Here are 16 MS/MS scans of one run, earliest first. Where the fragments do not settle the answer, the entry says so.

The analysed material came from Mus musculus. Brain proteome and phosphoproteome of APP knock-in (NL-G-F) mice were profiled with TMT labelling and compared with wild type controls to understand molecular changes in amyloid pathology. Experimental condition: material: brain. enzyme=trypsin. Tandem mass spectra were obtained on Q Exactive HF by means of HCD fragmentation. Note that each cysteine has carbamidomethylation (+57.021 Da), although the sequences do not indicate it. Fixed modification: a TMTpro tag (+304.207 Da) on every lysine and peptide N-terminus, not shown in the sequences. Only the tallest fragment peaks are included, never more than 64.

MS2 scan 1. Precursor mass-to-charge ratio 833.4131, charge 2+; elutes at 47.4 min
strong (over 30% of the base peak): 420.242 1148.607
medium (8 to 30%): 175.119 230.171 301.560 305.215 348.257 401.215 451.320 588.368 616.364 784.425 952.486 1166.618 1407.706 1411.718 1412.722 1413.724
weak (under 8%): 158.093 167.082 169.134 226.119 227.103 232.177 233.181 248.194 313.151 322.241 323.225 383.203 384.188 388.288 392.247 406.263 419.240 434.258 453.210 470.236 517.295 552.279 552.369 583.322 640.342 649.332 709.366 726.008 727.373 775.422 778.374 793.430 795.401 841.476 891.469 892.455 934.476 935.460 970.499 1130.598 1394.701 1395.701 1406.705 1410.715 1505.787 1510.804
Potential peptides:
#1 DPVPQSGLS[+79.9663]PER (0.99)
Cleavages seen: 6 of 11
Species: Mus musculus
Ions assigned:
* 175.12 = y1
* 401.22 = y3
* 420.24 = b1
* 517.30 = b2
* 616.36 = b3
* 841.48 = b5
* 158.09 = y1-NH3
* 383.20 = y3-H2O
* 384.19 = y3-NH3
* 470.24 = y4-H3PO4
* 583.32 = y5-H3PO4
* 640.34 = y6-H3PO4
* 727.37 = y7-H3PO4
* 952.49 = y9-H3PO4
* 1148.61 = y11-H3PO4
* 392.25 = a1
* 588.37 = a3
* 784.43 = p-H3PO4^2
* 226.12 = PQ internal
* 227.10 = PE internal
* 313.15 = PQS internal
* 305.22 = intact tag

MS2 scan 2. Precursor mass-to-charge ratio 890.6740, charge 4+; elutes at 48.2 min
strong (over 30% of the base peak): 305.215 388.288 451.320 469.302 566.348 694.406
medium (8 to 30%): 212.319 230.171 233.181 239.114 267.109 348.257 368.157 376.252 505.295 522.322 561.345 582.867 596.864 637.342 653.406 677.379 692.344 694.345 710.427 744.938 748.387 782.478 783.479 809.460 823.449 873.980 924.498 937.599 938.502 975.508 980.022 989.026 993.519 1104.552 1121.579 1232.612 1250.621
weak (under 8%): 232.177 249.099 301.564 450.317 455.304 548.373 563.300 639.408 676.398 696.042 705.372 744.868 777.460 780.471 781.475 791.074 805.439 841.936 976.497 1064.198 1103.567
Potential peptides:
#1 AEKPSALNS[+79.9663]EEETHEQS[+79.9663]TEQDK (0.95)
Cleavages seen: 12 of 21
Species: Mus musculus
Ions assigned:
* 451.32 = y1
* 566.35 = y2
* 694.41 = y3
* 823.45 = y4
* 924.50 = y5
* 376.25 = b1
* 505.30 = b2
* 937.60 = b3
* 469.30 = b3^2
* 561.35 = b5^2
* 596.86 = b6^2
* 653.41 = b7^2
* 710.43 = b8^2
* 676.40 = y3-H2O
* 677.38 = y3-NH3
* 805.44 = y4-H2O
* 993.52 = y6-H3PO4
* 1121.58 = y7-H3PO4
* 1250.62 = y8-H3PO4
* 694.35 = y9-H3PO4^2
* 744.87 = y10-H3PO4^2
* 744.94 = b9-H3PO4^2
* 809.46 = b10-H3PO4^2
* 873.98 = b11-H3PO4^2
* 938.50 = b12-H3PO4^2
* 989.03 = b13-H3PO4^2
* 348.26 = a1
* 239.11 = TH internal
* 249.10 = HE-H2O internal
* 267.11 = HE internal
* 368.16 = ETH internal
* 305.22 = intact tag

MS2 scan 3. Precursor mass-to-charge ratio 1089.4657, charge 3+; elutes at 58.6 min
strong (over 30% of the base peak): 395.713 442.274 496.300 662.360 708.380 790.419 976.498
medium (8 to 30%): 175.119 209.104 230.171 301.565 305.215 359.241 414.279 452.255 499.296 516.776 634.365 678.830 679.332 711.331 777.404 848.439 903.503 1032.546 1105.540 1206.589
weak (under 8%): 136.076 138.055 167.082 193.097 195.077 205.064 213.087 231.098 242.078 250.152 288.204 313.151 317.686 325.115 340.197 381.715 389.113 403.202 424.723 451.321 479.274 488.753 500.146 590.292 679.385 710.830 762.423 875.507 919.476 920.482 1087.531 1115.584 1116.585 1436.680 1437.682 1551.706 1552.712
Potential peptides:
#1 HGYQLEM[+15.9949]GS[+79.9663]DVDTETEGAAS[+79.9663]PDHALR (0.99)
Cleavages seen: 12 of 25
Species: Mus musculus
Ions assigned:
* 175.12 = y1
* 288.20 = y2
* 359.24 = y3
* 496.30 = y4
* 708.38 = y6
* 442.27 = b1
* 499.30 = b2
* 250.15 = b2^2
* 662.36 = b3
* 790.42 = b4
* 395.71 = b4^2
* 903.50 = b5
* 452.26 = b5^2
* 1032.55 = b6
* 516.78 = b6^2
* 590.29 = b7^2
* 479.27 = y4-NH3
* 777.40 = y7-H3PO4
* 848.44 = y8-H3PO4
* 424.72 = y8-H3PO4^2
* 919.48 = y9-H3PO4
* 976.50 = y10-H3PO4
* 488.75 = y10-H3PO4^2
* 1105.54 = y11-H3PO4
* 1206.59 = y12-H3PO4
* 1436.68 = y14-H3PO4
* 1551.71 = y15-H3PO4
* 1115.58 = b7-CH4SO
* 710.83 = b10-H3PO4^2
* 414.28 = a1
* 634.37 = a3
* 762.42 = a4
* 875.51 = a5
* 205.06 = M[+15.9949]G internal
* 209.10 = HA internal
* 213.09 = PD internal
* 231.10 = TE internal
* 136.08 = imm(Y)
* 305.22 = intact tag
* 711.33 = b10-H3PO4^2 13C
* 920.48 = y9-H3PO4 13C
* 1116.59 = b7-CH4SO 13C
* 1437.68 = y14-H3PO4 13C
* 1552.71 = y15-H3PO4 13C

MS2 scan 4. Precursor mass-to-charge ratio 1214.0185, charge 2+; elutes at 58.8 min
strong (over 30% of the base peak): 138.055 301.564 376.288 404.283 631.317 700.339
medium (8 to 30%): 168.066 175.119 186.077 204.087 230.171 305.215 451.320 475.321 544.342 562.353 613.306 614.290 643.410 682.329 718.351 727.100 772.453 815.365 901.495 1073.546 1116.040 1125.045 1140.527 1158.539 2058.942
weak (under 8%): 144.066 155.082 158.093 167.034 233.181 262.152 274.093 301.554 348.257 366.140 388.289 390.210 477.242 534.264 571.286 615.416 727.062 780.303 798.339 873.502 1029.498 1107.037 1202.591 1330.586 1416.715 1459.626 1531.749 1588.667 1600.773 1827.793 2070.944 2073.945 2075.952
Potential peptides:
#1 VAS[+79.9663]VEEGDETLDS[+79.9663]PGSQSR (0.99)
Cleavages seen: 8 of 18
Species: Mus musculus
Ions assigned:
* 175.12 = y1
* 262.15 = y2
* 390.21 = y3
* 477.24 = y4
* 534.26 = y5
* 631.32 = y6
* 404.28 = b1
* 475.32 = b2
* 158.09 = y1-NH3
* 613.31 = y6-H2O
* 614.29 = y6-NH3
* 700.34 = y7-H3PO4
* 780.30 = y7-H2O
* 815.37 = y8-H3PO4
* 1029.50 = y10-H3PO4
* 1158.54 = y11-H3PO4
* 1330.59 = y13-H3PO4
* 1459.63 = y14-H3PO4
* 1588.67 = y15-H3PO4
* 544.34 = b3-H3PO4
* 643.41 = b4-H3PO4
* 772.45 = b5-H3PO4
* 901.50 = b6-H3PO4
* 1073.55 = b8-H3PO4
* 1202.59 = b9-H3PO4
* 1416.72 = b11-H3PO4
* 1531.75 = b12-H3PO4
* 376.29 = a1
* 155.08 = PG internal
* 305.22 = intact tag

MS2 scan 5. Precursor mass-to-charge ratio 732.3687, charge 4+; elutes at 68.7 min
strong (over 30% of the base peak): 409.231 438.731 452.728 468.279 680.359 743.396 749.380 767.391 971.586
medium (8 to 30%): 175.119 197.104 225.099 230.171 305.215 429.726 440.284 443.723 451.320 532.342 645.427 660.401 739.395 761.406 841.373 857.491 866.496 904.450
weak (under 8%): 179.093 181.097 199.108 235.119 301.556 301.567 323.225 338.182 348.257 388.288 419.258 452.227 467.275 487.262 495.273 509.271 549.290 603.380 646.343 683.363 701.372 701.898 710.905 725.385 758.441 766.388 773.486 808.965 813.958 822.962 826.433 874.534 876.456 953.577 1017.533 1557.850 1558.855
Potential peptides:
#1 YPDSHLPTLGSKT[+79.9663]PPAS[+79.9663]PHR (0.65)
#2 YPDSHLPTLGS[+79.9663]KTPPAS[+79.9663]PHR (0.20)
#3 YPDSHLPT[+79.9663]LGSKTPPAS[+79.9663]PHR (0.15)
The doubt is over which residue is modified.
Ions assigned (best match):
* 175.12 = y1
* 409.23 = y3
* 841.37 = y7
* 468.28 = b1
* 680.36 = b3
* 767.39 = b4
* 904.45 = b5
* 452.73 = b5^2
* 1017.53 = b6
* 509.27 = b6^2
* 549.29 = y5-H3PO4
* 646.34 = y6-H3PO4
* 743.40 = y7-H3PO4
* 749.38 = b4-H2O
* 443.72 = b5-H2O^2
* 440.28 = a1
* 739.40 = a4
* 876.46 = a5
* 181.10 = PT-H2O internal
* 197.10 = SH-CO internal
* 199.11 = PT internal
* 225.10 = SH internal
* 235.12 = PH internal
* 338.18 = SHL internal
* 305.22 = intact tag

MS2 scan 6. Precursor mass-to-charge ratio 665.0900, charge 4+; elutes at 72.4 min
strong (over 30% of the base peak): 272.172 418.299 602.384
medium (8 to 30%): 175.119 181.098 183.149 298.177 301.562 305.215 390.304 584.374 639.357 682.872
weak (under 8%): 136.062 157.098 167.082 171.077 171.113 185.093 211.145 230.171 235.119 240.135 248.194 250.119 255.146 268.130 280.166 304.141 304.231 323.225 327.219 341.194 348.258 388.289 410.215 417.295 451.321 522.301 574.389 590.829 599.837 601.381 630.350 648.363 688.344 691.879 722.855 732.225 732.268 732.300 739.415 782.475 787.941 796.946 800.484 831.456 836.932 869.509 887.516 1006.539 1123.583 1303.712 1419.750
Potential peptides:
#1 LPSPTSPLS[+79.9663]PHSNKSS[+79.9663]PR (0.50)
#2 LPSPTS[+79.9663]PLSPHSNKSS[+79.9663]PR (0.35)
#3 something else (0.15)
The doubt is over which residue is modified.
Species: Mus musculus
Ions assigned (best match):
* 175.12 = y1
* 272.17 = y2
* 418.30 = b1
* 602.38 = b3
* 800.48 = b5
* 887.52 = b6
* 255.15 = y2-NH3
* 341.19 = y3-H3PO4
* 599.84 = y8-H3PO4^2
* 648.36 = y9-H3PO4^2
* 688.34 = y9-H2O^2
* 836.93 = y12-H3PO4^2
* 584.37 = b3-H2O
* 782.48 = b5-H2O
* 869.51 = b6-H2O
* 390.30 = a1
* 574.39 = a3
* 157.10 = PS-CO internal
* 167.08 = PS-H2O internal
* 183.15 = PL-CO internal
* 185.09 = PS internal
* 211.15 = PL internal
* 235.12 = PH internal
* 280.17 = SPL-H2O internal
* 298.18 = SPL internal
* 305.22 = intact tag

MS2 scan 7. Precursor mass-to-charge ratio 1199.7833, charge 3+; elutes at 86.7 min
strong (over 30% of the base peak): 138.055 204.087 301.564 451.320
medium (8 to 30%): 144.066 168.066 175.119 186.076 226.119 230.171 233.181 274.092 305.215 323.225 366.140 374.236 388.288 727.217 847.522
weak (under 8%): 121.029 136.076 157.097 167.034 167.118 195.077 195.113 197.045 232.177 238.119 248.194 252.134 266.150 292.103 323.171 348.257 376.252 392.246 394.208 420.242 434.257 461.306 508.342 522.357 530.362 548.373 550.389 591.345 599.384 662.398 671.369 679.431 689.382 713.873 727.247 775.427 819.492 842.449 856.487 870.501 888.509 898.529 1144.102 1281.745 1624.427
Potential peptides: unidentified

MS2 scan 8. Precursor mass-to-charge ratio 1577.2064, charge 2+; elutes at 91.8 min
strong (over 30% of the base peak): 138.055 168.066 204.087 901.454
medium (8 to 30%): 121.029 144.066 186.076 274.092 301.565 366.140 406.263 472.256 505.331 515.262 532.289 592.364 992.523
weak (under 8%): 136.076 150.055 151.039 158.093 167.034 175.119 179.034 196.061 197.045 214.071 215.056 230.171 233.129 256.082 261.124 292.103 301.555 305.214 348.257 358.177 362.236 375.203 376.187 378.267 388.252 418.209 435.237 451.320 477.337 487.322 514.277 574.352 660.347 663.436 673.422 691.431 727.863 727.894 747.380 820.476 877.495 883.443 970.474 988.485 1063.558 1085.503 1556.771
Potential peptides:
#1 TVSVEGDAPGS[+79.9663]DLSTAVDS[+79.9663]PGSQPPYR (0.90)
Cleavages seen: 14 of 26
Species: Mus musculus
Ions assigned:
* 175.12 = y1
* 435.24 = y3
* 532.29 = y4
* 660.35 = y5
* 747.38 = y6
* 901.45 = y8
* 406.26 = b1
* 505.33 = b2
* 592.36 = b3
* 691.43 = b4
* 820.48 = b5
* 877.50 = b6
* 992.52 = b7
* 1063.56 = b8
* 158.09 = y1-NH3
* 418.21 = y3-NH3
* 514.28 = y4-H2O
* 515.26 = y4-NH3
* 883.44 = y8-H2O
* 970.47 = y9-H3PO4
* 1085.50 = y10-H3PO4
* 1556.77 = y15-H3PO4
* 487.32 = b2-H2O
* 574.35 = b3-H2O
* 673.42 = b4-H2O
* 378.27 = a1
* 477.34 = a2
* 663.44 = a4
* 358.18 = PPY internal
* 136.08 = imm(Y)
* 305.21 = intact tag

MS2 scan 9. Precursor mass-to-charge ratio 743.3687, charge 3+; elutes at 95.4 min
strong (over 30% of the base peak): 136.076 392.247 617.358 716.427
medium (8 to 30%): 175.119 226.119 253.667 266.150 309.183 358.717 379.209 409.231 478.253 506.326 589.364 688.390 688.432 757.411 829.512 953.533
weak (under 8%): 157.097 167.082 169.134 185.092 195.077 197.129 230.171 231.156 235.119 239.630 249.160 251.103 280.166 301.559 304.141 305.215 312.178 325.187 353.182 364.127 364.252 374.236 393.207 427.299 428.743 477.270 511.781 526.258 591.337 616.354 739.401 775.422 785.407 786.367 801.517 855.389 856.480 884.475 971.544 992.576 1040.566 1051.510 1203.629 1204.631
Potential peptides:
#1 SPQVLYS[+79.9663]PVSPLS[+79.9663]PHR (0.75)
#2 SPQVLYSPVS[+79.9663]PLS[+79.9663]PHR (0.20)
The doubt is over which residue is modified.
Species: Mus musculus
Ions assigned (best match):
* 175.12 = y1
* 312.18 = y2
* 409.23 = y3
* 786.37 = y6
* 392.25 = b1
* 617.36 = b3
* 716.43 = b4
* 829.51 = b5
* 992.58 = b6
* 478.25 = y4-H3PO4
* 239.63 = y4-H3PO4^2
* 591.34 = y5-H3PO4
* 688.39 = y6-H3PO4
* 775.42 = y7-H3PO4
* 855.39 = y7-H2O
* 971.54 = y9-H3PO4
* 1051.51 = y9-H2O
* 526.26 = y9-H2O^2
* 364.25 = a1
* 589.36 = a3
* 688.43 = a4
* 801.52 = a5
* 157.10 = SP-CO internal
* 167.08 = SP-H2O internal
* 169.13 = PV-CO internal
* 185.09 = SP internal
* 197.13 = PV internal
* 226.12 = PQ internal
* 235.12 = PH internal
* 325.19 = PQV internal
* 364.13 = S[+79.9663]PV internal
* 136.08 = imm(Y)
* 305.22 = intact tag

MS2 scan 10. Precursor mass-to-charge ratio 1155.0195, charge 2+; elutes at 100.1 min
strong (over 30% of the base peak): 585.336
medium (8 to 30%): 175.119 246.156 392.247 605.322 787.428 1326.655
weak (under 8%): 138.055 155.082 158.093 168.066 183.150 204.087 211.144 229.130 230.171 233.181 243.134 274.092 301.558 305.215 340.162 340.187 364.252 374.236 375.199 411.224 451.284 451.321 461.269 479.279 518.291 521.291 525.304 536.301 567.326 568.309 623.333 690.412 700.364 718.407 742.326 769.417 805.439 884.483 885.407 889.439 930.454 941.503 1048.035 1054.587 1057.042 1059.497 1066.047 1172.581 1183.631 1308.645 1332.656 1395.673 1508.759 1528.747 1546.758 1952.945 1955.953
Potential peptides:
#1 SSGS[+79.9663]LS[+79.9663]PGLETEDPLEAR (0.98)
Cleavages seen: 12 of 17
Species: Mus musculus
Ions assigned:
* 175.12 = y1
* 246.16 = y2
* 375.20 = y3
* 585.34 = y5
* 700.36 = y6
* 930.45 = y8
* 1059.50 = y9
* 1172.58 = y10
* 1326.66 = y12
* 392.25 = b1
* 479.28 = b2
* 536.30 = b3
* 158.09 = y1-NH3
* 229.13 = y2-NH3
* 567.33 = y5-H2O
* 568.31 = y5-NH3
* 1308.65 = y12-H2O
* 1395.67 = y13-H3PO4
* 1508.76 = y14-H3PO4
* 461.27 = b2-H2O
* 518.29 = b3-H2O
* 605.32 = b4-H3PO4
* 718.41 = b5-H3PO4
* 885.41 = b6-H3PO4
* 364.25 = a1
* 451.28 = a2
* 155.08 = PG internal
* 183.15 = PL-CO internal
* 211.14 = PL internal
* 243.13 = LE internal
* 340.19 = PLE internal
* 411.22 = PLEA internal
* 305.22 = intact tag

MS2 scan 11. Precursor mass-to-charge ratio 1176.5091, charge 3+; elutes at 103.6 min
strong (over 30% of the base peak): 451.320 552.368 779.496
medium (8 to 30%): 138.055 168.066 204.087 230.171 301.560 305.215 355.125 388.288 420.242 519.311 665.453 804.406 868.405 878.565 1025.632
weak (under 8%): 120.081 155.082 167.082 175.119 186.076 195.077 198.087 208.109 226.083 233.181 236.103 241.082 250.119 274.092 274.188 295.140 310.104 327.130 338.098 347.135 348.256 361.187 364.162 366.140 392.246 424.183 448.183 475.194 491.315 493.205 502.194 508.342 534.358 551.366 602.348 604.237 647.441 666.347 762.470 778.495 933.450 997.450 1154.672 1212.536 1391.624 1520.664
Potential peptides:
#1 DVM[+15.9949]SDETNNEETES[+79.9663]PS[+79.9663]QEFVNITK (0.40)
#2 DVM[+15.9949]SDETNNEET[+79.9663]ES[+79.9663]PSQEFVNITK (0.30)
#3 DVM[+15.9949]SDET[+79.9663]NNEETES[+79.9663]PSQEFVNITK (0.05)
#4 DVM[+15.9949]SDETNNEET[+79.9663]ESPS[+79.9663]QEFVNITK (0.05)
#5 something else (0.20)
The doubt is over which residue is modified.
Species: Mus musculus
Ions assigned (best match):
* 451.32 = y1
* 552.37 = y2
* 665.45 = y3
* 779.50 = y4
* 878.57 = y5
* 1025.63 = y6
* 1154.67 = y7
* 420.24 = b1
* 519.31 = b2
* 666.35 = b3
* 868.41 = b5
* 997.45 = b6
* 1212.54 = b8
* 534.36 = y2-H2O
* 647.44 = y3-H2O
* 762.47 = y4-NH3
* 602.35 = b3-CH4SO
* 804.41 = b5-CH4SO
* 933.45 = b6-CH4SO
* 1391.62 = b10-CH4SO
* 1520.66 = b11-CH4SO
* 392.25 = a1
* 491.32 = a2
* 361.19 = FVN internal
* 120.08 = imm(F)
* 305.22 = intact tag

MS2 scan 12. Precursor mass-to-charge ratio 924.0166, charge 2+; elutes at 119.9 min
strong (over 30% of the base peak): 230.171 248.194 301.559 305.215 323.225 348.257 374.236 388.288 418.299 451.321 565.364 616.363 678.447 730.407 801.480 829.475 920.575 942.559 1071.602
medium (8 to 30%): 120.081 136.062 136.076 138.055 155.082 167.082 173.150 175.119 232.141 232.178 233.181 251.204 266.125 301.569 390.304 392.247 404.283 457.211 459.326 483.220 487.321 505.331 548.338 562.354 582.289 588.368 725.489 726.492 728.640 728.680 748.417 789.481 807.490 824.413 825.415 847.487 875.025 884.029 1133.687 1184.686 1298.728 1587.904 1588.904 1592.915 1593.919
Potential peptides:
#1 S[+79.9663]LENVLEINK (0.99)
Cleavages seen: 6 of 9
Species: Mus musculus
Ions assigned:
* 451.32 = y1
* 565.36 = y2
* 678.45 = y3
* 807.49 = y4
* 920.58 = y5
* 1133.69 = y7
* 548.34 = y2-NH3
* 789.48 = y4-H2O
* 487.32 = b2-H3PO4
* 616.36 = b3-H3PO4
* 730.41 = b4-H3PO4
* 829.48 = b5-H3PO4
* 942.56 = b6-H3PO4
* 1071.60 = b7-H3PO4
* 1184.69 = b8-H3PO4
* 1298.73 = b9-H3PO4
* 875.03 = p-H3PO4^2
* 305.22 = intact tag

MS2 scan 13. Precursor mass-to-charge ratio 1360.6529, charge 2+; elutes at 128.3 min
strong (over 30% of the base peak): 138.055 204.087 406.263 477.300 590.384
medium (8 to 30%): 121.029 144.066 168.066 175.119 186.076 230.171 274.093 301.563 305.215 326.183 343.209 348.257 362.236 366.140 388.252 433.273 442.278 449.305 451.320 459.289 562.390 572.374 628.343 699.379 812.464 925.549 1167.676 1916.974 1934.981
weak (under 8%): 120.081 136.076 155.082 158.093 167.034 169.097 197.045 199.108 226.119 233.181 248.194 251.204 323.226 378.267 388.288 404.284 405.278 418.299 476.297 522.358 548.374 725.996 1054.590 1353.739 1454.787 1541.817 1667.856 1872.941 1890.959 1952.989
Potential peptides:
#1 TALPTS[+79.9663]GS[+79.9663]STGELELLAGEVPAR (0.40)
#2 TALPT[+79.9663]SGS[+79.9663]STGELELLAGEVPAR (0.35)
#3 TALPT[+79.9663]S[+79.9663]GSSTGELELLAGEVPAR (0.10)
#4 something else (0.15)
The doubt is over which residue is modified.
Species: Mus musculus
Ions assigned (best match):
* 175.12 = y1
* 343.21 = y3
* 442.28 = y4
* 628.34 = y6
* 699.38 = y7
* 812.46 = y8
* 925.55 = y9
* 1054.59 = y10
* 1167.68 = y11
* 1353.74 = y13
* 1454.79 = y14
* 1541.82 = y15
* 406.26 = b1
* 477.30 = b2
* 590.38 = b3
* 158.09 = y1-NH3
* 326.18 = y3-NH3
* 1667.86 = y17-H3PO4
* 459.29 = b2-H2O
* 572.37 = b3-H2O
* 378.27 = a1
* 449.31 = a2
* 562.39 = a3
* 169.10 = PA internal
* 199.11 = PT internal
* 305.22 = intact tag

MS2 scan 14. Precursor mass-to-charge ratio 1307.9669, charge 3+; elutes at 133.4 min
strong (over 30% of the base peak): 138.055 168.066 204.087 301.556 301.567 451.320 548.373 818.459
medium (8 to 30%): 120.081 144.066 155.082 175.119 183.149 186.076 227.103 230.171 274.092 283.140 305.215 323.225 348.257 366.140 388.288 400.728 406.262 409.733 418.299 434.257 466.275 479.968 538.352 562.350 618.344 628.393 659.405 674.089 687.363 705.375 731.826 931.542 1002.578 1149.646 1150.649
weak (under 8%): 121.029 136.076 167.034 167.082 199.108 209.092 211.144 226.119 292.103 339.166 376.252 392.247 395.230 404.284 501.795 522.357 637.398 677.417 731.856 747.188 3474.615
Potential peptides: none found

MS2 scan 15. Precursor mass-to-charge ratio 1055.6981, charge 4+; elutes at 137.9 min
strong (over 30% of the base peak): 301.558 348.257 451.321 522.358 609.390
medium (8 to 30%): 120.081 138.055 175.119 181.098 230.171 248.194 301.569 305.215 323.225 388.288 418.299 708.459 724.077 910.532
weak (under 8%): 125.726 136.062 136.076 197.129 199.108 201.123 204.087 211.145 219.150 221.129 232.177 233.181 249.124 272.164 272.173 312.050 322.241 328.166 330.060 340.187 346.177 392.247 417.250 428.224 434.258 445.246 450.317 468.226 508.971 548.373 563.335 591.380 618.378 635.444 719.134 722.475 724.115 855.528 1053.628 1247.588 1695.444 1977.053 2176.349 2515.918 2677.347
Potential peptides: unassigned

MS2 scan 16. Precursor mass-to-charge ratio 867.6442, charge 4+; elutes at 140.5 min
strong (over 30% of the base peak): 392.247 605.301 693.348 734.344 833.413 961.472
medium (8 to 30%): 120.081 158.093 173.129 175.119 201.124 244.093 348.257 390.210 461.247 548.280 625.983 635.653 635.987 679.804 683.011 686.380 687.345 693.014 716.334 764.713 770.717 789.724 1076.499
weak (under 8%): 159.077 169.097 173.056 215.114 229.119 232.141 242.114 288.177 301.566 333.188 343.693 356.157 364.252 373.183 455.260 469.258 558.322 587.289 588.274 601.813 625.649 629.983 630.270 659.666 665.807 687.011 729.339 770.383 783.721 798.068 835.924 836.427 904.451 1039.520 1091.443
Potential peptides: no peptide assigned